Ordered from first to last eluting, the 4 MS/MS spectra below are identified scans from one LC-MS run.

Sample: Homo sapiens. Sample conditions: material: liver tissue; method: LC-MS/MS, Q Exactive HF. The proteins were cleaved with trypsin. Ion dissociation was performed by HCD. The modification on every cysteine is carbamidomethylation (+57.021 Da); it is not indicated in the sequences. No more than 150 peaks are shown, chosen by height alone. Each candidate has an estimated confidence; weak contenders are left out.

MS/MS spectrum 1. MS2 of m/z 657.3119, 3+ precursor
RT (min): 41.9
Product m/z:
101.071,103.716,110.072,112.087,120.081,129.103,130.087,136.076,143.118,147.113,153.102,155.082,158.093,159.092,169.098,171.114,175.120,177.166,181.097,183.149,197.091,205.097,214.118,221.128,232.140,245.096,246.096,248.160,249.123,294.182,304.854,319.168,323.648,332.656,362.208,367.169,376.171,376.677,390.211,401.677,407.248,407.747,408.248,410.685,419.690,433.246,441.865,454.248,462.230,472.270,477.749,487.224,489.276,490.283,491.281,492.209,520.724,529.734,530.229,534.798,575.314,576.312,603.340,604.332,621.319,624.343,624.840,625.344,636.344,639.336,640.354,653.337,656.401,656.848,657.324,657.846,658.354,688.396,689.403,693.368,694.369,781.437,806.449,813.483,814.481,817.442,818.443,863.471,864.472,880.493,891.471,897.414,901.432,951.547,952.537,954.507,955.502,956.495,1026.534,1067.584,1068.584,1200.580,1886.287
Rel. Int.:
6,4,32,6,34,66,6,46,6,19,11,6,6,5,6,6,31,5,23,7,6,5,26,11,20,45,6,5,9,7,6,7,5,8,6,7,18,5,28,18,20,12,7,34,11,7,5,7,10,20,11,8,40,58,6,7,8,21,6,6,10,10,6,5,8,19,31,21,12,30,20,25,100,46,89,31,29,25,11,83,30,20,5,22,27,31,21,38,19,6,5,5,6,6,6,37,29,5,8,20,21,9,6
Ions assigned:
* 101.071 = Q immonium
* 110.072 = H immonium
* 112.087 = R-NH3 immonium
* 120.081 = F immonium
* 136.076 = Y immonium
* 158.093 = y1-NH3
* 175.120 = y1
* 232.140 = y2
* 319.168 = y3
* 390.211 = y4
* 489.276 = y5
* 636.344 = y6
* 693.368 = y7
* 694.369 = y7 13C
* 806.449 = y8
* 863.471 = y9
* 864.472 = y9 13C
* 1026.534 = y10
Best candidate: (+42.01)-M(+15.99)VEHSQSSYGLGFVASGR, 0.90

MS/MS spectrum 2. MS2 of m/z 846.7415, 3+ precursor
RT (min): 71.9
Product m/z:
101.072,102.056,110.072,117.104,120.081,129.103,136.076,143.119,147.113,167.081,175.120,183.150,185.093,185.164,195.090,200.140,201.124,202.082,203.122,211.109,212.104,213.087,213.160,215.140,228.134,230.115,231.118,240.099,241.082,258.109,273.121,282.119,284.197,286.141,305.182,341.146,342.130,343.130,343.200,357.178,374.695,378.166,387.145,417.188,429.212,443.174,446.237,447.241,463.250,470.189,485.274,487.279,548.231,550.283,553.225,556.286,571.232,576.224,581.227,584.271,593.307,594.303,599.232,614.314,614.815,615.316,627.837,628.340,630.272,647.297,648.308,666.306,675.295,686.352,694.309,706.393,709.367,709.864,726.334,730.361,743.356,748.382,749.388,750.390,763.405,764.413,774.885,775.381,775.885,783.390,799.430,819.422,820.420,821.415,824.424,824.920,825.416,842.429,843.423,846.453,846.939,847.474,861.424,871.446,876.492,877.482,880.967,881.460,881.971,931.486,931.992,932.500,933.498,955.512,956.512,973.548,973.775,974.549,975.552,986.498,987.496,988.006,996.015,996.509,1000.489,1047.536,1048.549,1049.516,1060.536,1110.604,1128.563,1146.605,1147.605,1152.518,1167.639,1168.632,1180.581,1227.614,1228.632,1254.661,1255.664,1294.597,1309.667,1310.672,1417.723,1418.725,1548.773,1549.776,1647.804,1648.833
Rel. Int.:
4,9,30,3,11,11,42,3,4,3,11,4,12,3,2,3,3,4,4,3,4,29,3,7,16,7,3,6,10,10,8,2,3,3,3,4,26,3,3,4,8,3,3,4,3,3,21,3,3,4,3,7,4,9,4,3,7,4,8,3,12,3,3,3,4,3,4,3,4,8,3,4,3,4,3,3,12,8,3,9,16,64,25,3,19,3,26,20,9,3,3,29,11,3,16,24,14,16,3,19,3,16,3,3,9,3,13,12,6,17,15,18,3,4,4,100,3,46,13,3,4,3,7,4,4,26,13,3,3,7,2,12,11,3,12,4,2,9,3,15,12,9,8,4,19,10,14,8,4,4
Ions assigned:
* 101.072 = Q immonium
* 102.056 = E immonium
* 110.072 = H immonium
* 120.081 = F immonium
* 136.076 = Y immonium
* 167.081 = int(PS-H2O)
* 175.120 = y1
* 185.093 = int(PS)
* 185.164 = int(LV-CO)
* 195.090 = int(GH)
* 203.122 = int(VM-CO)
* 212.104 = int(QT-H2O)
* 213.160 = int(LV)
* 215.140 = int(TL)
* 230.115 = int(QT)
* 231.118 = int(VM)
* 240.099 = int(EQ-H2O)
* 258.109 = int(EQ)
* 282.119 = int(SGH)
* 284.197 = int(LGL)
* 343.200 = int(QTL)
* 429.212 = y4-NH3
* 446.237 = y4
* 447.241 = y4 13C
* 487.279 = y9^2
* 593.307 = y5
* 627.837 = y12^2
* 628.340 = y12^2 13C
* 706.393 = y6
* 709.367 = y13^2
* 709.864 = y13^2 13C
* 763.405 = y7
* 764.413 = y7 13C
* 774.885 = y14^2
* 775.381 = y14^2 13C
* 775.885 = y14^2 13C2
* 824.424 = y15^2
* 824.920 = y15^2 13C
* 825.416 = y15^2 13C2
* 876.492 = y8
* 880.967 = y16^2
* 931.486 = y17^2
* 931.992 = y17^2 13C
* 932.500 = y17^2 13C2
* 956.512 = y9-NH3
* 973.548 = y9
* 974.549 = y9 13C
* 975.552 = y9 13C2
* 986.498 = y18-H2O^2
* 1110.604 = y10
* 1167.639 = y11
* 1168.632 = y11 13C
* 1254.661 = y12
* 1255.664 = y12 13C
* 1417.723 = y13
* 1418.725 = y13 13C
* 1548.773 = y14
* 1549.776 = y14 13C
Best candidate: (+42.01)-M(+15.99)TEEQTLVMYSGHPLGLFPSSR, 0.99
Probably co-isolated: VQETGDIVISNAYVDLAPTSGTSAK [z=3] - y1 147.113, b2 228.134, y3 305.182, b3 357.178, y5 463.250, y6 550.283, b6 630.272, b7 743.356, y8 748.382, y9 819.422, b8 842.429, b9 955.512, y11 1047.536, y12 1146.605, y13 1309.667

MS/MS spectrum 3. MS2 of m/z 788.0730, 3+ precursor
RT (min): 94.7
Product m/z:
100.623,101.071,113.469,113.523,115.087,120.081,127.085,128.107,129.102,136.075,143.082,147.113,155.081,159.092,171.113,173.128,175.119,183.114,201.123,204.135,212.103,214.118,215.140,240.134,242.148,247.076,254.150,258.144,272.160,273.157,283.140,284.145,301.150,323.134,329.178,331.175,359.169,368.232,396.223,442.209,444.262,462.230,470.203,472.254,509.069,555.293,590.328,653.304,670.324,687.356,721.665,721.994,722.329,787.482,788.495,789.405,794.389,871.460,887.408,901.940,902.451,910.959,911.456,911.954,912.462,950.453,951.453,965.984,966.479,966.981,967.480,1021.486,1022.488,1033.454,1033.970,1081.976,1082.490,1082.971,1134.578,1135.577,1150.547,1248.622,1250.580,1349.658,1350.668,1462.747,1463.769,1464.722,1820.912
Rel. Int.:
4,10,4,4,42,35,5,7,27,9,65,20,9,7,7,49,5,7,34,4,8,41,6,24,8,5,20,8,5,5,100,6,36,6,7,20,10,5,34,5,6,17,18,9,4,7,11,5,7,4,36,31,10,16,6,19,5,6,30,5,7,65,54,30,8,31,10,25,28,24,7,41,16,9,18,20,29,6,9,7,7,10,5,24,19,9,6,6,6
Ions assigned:
* 101.071 = Q immonium
* 115.087 = a1
* 120.081 = F immonium
* 127.085 = int(PG-CO)
* 129.102 = y1-H2O
* 143.082 = b1
* 147.113 = y1
* 155.081 = int(PG)
* 159.092 = W immonium
* 173.128 = int(SI-CO)
* 201.123 = int(SI)
* 212.103 = int(PGG)
* 214.118 = b2
* 215.140 = int(LT)
* 242.148 = int(IQ)
* 254.150 = int(ASI-H2O)
* 258.144 = y2-H2O
* 272.160 = int(ASI)
* 273.157 = a3
* 283.140 = b3-H2O
* 284.145 = b3-H2O 13C
* 301.150 = b3
* 329.178 = int(SIQ)
* 359.169 = int(PGGF)
* 396.223 = b4-H2O
* 462.230 = y3
* 472.254 = int(PGGFL)
* 590.328 = y4
* 901.940 = y17-H2O^2
* 902.451 = y17-NH3^2
* 910.959 = y17^2
* 911.456 = y17^2 13C
* 911.954 = y17^2 13C2
* 912.462 = y17^2 13C3
* 950.453 = y8
* 951.453 = y8 13C
* 965.984 = y18-H2O^2
* 966.479 = y18-H2O^2 13C
* 966.981 = y18-H2O^2 13C2
* 967.480 = y18-H2O^2 13C3
* 1021.486 = y9
* 1022.488 = y9 13C
* 1134.578 = y10
* 1135.577 = y10 13C
* 1248.622 = y11
* 1349.658 = y12
* 1350.668 = y12 13C
* 1462.747 = y13
* 1820.912 = y17
Best candidate: (+43.01)-VASIQPGGFLTNIAGTSDKWEK, 0.99

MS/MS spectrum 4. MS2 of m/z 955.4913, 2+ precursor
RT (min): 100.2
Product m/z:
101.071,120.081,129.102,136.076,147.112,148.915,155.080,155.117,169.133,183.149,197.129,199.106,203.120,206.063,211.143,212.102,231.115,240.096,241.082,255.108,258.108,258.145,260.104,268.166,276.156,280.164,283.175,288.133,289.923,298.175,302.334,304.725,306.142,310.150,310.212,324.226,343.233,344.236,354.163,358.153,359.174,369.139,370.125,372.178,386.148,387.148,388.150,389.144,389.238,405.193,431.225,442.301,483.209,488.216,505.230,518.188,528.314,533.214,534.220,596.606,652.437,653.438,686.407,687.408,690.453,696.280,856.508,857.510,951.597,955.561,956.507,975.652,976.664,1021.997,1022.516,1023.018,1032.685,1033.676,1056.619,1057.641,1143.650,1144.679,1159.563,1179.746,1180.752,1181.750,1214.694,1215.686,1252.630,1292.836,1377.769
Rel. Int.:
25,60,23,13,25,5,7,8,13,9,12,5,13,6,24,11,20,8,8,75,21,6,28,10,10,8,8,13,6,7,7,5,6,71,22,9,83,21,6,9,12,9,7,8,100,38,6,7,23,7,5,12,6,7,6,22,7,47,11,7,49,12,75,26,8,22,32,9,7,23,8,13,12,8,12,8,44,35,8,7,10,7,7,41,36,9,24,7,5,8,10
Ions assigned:
* 120.081 = F immonium
* 129.102 = y1-H2O
* 136.076 = Y immonium
* 147.112 = y1
* 255.108 = b3
* 258.145 = y2-H2O
* 268.166 = int(GLP)
* 276.156 = y2
* 280.164 = int(PTV-H2O)
* 298.175 = int(PTV)
* 358.153 = a4
* 386.148 = b4
* 387.148 = b4 13C
* 388.150 = b4 13C2
* 389.238 = y3
* 533.214 = b5
* 534.220 = b5 13C
* 686.407 = y6
* 687.408 = y6 13C
* 696.280 = b6
* 856.508 = y8
* 857.510 = y8 13C
* 1056.619 = y10
* 1143.650 = y11
* 1214.694 = y12
* 1377.769 = y13
Best candidate: (+43.01)-GGPMFYASTVGLPTVLEK, 0.99